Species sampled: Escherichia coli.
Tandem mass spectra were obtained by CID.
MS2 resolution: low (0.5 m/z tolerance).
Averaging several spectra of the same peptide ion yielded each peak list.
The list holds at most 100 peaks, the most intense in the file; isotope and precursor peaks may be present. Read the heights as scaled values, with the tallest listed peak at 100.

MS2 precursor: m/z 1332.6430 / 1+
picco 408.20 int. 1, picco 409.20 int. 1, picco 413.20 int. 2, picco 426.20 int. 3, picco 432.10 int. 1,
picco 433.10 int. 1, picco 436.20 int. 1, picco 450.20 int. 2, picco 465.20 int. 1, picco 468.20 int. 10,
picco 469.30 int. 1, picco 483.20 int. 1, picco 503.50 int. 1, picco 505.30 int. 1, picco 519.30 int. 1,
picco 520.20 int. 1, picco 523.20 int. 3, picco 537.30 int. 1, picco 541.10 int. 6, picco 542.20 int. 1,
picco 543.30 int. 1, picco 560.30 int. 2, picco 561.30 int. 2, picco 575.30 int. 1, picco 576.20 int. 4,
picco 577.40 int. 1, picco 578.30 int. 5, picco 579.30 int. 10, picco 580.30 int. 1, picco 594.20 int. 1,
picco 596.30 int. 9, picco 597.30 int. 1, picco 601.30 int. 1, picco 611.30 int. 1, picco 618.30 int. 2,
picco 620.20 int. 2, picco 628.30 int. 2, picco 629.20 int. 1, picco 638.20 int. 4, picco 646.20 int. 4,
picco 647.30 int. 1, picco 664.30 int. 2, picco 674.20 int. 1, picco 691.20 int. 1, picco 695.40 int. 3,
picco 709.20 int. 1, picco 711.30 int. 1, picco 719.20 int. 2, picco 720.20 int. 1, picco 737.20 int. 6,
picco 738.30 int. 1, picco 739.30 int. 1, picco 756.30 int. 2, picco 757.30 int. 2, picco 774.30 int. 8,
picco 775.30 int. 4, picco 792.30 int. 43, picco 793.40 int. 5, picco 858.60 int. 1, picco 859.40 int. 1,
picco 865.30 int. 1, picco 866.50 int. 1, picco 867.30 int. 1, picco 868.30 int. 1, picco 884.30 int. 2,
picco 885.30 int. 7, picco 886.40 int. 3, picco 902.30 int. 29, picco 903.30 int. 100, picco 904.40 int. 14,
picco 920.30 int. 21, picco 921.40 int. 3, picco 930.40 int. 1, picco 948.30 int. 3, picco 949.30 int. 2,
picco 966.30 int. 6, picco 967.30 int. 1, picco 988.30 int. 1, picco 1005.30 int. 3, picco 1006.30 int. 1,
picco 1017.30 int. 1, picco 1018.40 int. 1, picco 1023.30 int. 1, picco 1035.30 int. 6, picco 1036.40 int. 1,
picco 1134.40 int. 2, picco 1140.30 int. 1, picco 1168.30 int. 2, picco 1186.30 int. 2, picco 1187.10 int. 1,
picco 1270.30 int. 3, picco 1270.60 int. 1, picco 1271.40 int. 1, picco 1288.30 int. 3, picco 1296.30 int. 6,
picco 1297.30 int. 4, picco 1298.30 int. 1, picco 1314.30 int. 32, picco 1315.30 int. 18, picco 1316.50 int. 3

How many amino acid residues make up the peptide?
The peptide is 12 residues long.

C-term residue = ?
Lysine, K.

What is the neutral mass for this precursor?
(m/z − 1.00728) × 1 = 1331.636 Da.

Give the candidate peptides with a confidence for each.
Q(-17.03)SVDQPVQTGYK
Estimated probability: 99%

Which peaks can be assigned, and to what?
468.20: y4; 596.30: y5; 792.30: y7; 920.30: y8; 579.30: y5-NH3; 774.30: y7-H2O; 902.30: y8-H2O; 903.30: y8-NH3; 948.30: b9-H2O; 469.30: y4 13C; 580.30: y5-NH3 13C; 597.30: y5 13C; 775.30: y7-H2O 13C; 793.40: y7 13C; 904.40: y8-NH3 13C; 921.40: y8 13C; 949.30: b9-H2O 13C

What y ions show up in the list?
y4, y5, y7 and y8.

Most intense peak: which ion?
The ion observed at m/z 903.30 is y8-NH3. It represents the last 8 residues (QPVQTGYK), charge 1+ after loss of ammonia.